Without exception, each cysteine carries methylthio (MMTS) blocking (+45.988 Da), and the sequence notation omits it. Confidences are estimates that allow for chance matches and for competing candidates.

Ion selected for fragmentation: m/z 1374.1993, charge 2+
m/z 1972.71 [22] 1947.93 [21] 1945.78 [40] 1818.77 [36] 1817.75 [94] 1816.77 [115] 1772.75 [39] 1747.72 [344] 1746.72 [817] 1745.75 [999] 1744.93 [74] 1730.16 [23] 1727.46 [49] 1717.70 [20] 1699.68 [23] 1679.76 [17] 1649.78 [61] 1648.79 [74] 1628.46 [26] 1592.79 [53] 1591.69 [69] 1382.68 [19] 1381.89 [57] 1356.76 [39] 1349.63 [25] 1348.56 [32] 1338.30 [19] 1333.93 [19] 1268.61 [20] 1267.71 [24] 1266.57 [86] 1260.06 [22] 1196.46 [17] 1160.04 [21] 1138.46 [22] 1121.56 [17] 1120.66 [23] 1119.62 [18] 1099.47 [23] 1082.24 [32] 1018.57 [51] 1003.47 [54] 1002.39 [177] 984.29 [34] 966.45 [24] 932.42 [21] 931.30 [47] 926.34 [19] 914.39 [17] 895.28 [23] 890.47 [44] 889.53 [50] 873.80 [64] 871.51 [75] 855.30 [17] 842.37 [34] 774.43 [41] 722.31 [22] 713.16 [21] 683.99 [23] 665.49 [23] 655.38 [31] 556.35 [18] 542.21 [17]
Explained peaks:
mz,ion
1018.57,y9
1119.62,y10 +T
1266.57,y11 +F
1591.69,y14 +PIN[Deamidated]
1648.79,y15 +G
1745.75,y16 +P
1816.77,y17 +A
1945.78,y18 +E
1160.04,y21 2+ +MLE
931.30,b8
1002.39,b9 +A
1099.47,b10 +P
1628.46,b15
542.21,b5-H2O
655.38,b6-H2O
984.29,b9-H2O
1138.46,b11-H2O
1348.56,b13-H2O
774.43,a7
932.42,b8 iso1
1003.47,b9 iso1
1267.71,y11 iso1
1349.63,b13-H2O iso1
1592.79,y14 iso1
1649.78,y15 iso1
1746.72,y16 iso1
1817.75,y17 iso1
ID: ELDAMLEEAPGPIN[Deamidated]FTQLLSLFAAR
ID confidence: probable, 85%
Other candidates: another sequence or form, unlikely, 15%
Elemental formula: C124H195N29O39S | Monoisotopic mass: 2746.3888 Da | Mass error: -1.7 ppm | Bond coverage: 9 of 24 | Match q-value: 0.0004 | Precursor neutral mass: 2746.384 Da | Stretches of unproven order: E1-A4, M5-E7, P12-N14, Q17-R25

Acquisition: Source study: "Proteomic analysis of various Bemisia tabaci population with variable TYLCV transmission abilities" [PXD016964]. Sample: Bemisia tabaci. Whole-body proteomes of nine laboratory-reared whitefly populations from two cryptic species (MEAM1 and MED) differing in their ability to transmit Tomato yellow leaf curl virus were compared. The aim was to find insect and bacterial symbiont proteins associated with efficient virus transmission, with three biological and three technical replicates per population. The sample: material: whole adult insects; medium: cotton seedlings. Peptides were produced with trypsin as the protease. The spectra were recorded on LTQ Orbitrap Velos. Fragments were measured at unit resolution, so match them within 0.5 m/z.